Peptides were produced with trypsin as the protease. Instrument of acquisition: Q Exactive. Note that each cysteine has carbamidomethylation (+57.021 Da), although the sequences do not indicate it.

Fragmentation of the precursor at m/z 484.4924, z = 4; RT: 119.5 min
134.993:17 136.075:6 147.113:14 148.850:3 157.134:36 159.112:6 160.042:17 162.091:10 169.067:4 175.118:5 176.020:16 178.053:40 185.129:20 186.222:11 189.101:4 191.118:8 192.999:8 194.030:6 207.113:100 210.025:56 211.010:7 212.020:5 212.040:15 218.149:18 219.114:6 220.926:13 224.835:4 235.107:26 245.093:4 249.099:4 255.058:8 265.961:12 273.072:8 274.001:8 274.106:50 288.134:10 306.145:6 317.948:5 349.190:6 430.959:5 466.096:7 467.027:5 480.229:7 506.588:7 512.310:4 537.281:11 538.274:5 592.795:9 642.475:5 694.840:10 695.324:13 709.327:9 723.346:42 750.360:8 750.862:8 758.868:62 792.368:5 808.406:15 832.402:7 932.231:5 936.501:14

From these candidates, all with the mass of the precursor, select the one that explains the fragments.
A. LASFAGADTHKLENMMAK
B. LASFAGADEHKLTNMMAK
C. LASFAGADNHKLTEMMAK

Final answer: B, LASFAGADEHKLTNMMAK.

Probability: 99%
Assigned peaks:
m/z 147.113: y_1 +K
m/z 218.149: y_2 +A
m/z 349.190: y_3 +M
m/z 480.229: y_4 +M
m/z 695.324: y_6 +TN
m/z 808.406: y_7 +L
m/z 936.501: y_8 +K
m/z 537.281: y_9²⁺ +H
m/z 694.840: y_12²⁺ +ADE
m/z 723.346: y_13²⁺ +G
m/z 758.868: y_14²⁺ +A
m/z 832.402: y_15²⁺ +F
m/z 185.129: b_2 +LA
m/z 592.795: y_10-H2O²⁺
m/z 750.360: y_14-NH3²⁺
m/z 157.134: a_2
m/z 288.134: int ASF-H2O
m/z 306.145: int ASF
m/z 750.862: y_14-NH3²⁺ isotope